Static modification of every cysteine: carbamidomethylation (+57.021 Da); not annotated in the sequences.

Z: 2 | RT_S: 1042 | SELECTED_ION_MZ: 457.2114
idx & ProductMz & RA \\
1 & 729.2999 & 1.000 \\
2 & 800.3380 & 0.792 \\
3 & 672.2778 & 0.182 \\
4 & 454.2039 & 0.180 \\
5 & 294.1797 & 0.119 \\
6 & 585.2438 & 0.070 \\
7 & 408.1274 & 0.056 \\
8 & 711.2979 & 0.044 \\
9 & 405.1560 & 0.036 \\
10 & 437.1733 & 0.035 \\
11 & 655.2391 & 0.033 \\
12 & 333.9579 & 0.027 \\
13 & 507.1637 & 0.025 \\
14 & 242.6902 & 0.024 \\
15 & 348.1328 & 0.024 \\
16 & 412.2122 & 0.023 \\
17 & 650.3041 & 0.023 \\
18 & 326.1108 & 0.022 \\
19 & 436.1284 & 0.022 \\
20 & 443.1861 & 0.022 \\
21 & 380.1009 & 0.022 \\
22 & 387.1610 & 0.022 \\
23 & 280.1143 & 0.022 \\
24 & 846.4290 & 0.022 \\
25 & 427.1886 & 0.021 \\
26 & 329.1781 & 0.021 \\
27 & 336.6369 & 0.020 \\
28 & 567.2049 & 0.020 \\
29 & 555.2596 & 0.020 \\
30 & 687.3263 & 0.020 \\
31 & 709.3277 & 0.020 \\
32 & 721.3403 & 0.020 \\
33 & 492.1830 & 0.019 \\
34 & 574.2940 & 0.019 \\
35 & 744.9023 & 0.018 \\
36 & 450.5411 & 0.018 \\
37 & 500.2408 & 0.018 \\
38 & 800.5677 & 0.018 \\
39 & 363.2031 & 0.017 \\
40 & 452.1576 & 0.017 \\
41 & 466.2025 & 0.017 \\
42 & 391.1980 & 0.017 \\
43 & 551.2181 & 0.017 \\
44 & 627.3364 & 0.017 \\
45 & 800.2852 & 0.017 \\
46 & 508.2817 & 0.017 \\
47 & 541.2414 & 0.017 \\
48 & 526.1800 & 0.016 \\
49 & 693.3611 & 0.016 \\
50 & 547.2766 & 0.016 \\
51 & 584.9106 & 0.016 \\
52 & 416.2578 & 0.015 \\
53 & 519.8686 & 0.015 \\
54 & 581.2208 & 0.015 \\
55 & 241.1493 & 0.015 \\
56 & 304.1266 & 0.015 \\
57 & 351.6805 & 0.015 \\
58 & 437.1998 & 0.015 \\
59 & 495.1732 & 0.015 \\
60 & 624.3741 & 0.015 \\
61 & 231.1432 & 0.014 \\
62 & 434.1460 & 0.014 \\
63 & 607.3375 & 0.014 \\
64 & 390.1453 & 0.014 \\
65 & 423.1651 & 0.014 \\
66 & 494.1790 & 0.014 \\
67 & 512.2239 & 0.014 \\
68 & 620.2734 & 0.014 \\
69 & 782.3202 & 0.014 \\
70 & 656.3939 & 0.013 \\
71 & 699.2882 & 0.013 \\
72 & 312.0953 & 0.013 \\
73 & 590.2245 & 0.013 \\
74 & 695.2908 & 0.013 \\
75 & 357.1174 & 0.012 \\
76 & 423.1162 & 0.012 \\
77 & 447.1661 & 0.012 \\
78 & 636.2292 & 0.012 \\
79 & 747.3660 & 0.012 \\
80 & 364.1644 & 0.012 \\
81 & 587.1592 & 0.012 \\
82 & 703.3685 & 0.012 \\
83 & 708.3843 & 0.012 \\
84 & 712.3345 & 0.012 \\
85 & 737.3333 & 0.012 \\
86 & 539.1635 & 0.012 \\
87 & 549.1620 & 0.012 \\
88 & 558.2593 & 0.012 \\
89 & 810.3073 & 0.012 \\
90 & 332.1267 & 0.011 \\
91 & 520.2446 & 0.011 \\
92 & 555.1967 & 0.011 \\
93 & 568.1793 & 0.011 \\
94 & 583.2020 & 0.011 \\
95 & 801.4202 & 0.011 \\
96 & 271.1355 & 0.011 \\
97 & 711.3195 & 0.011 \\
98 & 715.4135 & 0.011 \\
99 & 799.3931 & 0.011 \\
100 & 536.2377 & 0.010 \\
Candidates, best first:
  LAGSMCFK: about even
  IAGSMCFK: about even
These differ only by I and L, which have the same mass.
Measured neutral mass: 912.408 Da
Fragment matches, taking the likeliest candidate: y2 (294.1797); b4 (329.1781); y5(2+) (336.6369); internal GSMC (436.1284); y3-NH3 (437.1733); y3 (454.2039); y4 (585.2438); y5-NH3 (655.2391); y5 (672.2778); y6-H2O (711.2979); y6 (729.2999); y7-H2O (782.3202); y7 (800.3380)

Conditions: Digestion enzyme: trypsin.